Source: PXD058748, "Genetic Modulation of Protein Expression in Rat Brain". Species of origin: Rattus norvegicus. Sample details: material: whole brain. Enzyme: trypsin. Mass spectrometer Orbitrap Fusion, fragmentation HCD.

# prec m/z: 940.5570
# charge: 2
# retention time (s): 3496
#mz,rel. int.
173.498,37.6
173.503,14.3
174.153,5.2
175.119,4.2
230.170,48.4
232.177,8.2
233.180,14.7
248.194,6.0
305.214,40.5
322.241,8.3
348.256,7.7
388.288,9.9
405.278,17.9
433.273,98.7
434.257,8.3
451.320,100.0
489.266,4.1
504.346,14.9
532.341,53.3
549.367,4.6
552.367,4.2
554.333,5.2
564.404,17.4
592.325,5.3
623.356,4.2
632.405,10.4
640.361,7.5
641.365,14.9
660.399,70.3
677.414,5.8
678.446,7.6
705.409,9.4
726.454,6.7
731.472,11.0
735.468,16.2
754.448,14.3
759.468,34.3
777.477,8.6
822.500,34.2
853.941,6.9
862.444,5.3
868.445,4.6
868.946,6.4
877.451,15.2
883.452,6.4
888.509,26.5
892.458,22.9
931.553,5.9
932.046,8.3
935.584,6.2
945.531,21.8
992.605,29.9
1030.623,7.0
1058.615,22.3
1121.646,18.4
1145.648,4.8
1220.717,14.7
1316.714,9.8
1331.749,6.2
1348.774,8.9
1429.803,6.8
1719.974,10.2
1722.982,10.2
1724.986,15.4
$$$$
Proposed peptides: {"(tmtpro)-QVQVEGLSGNIK(tmtpro)": 0.99}
Modifications: a TMTpro tag on the N-terminus and a TMTpro tag on K12 | Monoisotopic mass: 1879.1024 Da | Precursor mass error: -1.6 ppm | Matched intensity: 66% | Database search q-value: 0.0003 | From protein: Glutamate receptor 2 (Gria2, P19491) | Taxon: Rattus norvegicus | Measured neutral mass: 1879.099 Da | Order not shown by the fragments: none
Explained peaks: 305.214 intact tag; 405.278 a1; 433.273 b1; 451.320 y1; 504.346 a2; 532.341 b2; 564.404 y2; 632.405 a3; 660.399 b3; 678.446 y3; 731.472 a4; 735.468 y4; 759.468 b4; 822.500 y5; 888.509 b5; 931.553 parent-H2O++; 932.046 parent-NH3++; 935.584 y6; 945.531 b6; 992.605 y7; 1030.623 a7; 1058.615 b7; 1121.646 y8; 1145.648 b8; 1220.717 y9; 1316.714 b10; 1331.749 y10-NH3; 1348.774 y10; 1429.803 b11